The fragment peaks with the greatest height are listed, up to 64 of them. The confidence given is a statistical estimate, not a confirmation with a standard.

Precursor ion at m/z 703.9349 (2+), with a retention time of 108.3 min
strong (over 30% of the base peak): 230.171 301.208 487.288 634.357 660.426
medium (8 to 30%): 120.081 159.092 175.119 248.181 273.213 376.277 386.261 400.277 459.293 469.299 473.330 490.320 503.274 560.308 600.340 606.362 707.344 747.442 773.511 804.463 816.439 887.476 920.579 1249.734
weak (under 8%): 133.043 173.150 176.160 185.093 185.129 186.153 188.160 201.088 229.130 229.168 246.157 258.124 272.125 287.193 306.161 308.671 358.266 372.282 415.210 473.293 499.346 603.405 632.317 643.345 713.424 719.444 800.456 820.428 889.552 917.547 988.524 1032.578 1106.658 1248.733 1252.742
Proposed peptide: (tmt)-AWFLGLNK(tmt), probability 99%
Precursor error: +4.6 ppm
Backbone bonds with an ion: 7 of 7
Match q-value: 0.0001
Neutral mass: 1405.855 Da
Order taken from the database: none
Interpreted peaks:
* 120.081 = immonium F
* 159.092 = immonium W
* 230.171 = intact tag
* 273.213 = a1
* 301.208 = b1
* 358.266 = y1-H2O
* 376.277 = y1
* 459.293 = a2
* 473.293 = y2-NH3
* 487.288 = b2
* 490.320 = y2
* 603.405 = y3
* 606.362 = a3
* 634.357 = b3
* 660.426 = y4
* 719.444 = a4
* 747.442 = b4
* 773.511 = y5
* 804.463 = b5
* 889.552 = a6
* 917.547 = b6
* 920.579 = y6
* 1106.658 = y7
Likely also present: (tmt)-AVC(cam)M(ox)LSNTTAIAEAWAR, 3+, precursor 704.03. Ions: y1 175.119, y2 246.157, b2 400.277, y4 503.274, b3 560.308, y5 632.317, b4 707.344, y7 816.439, b5 820.428, y8 887.476, y9 988.524

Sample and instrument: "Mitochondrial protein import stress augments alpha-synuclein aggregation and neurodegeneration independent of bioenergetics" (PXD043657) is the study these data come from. Organism of origin: Mus musculus. Sample details: material: spinal cord, Triton X-100 insoluble fraction; extract: 0.5% Triton X-100 insoluble fraction. For digestion, trypsin was used. The experiment used Orbitrap Fusion Lumos as its mass spectrometer.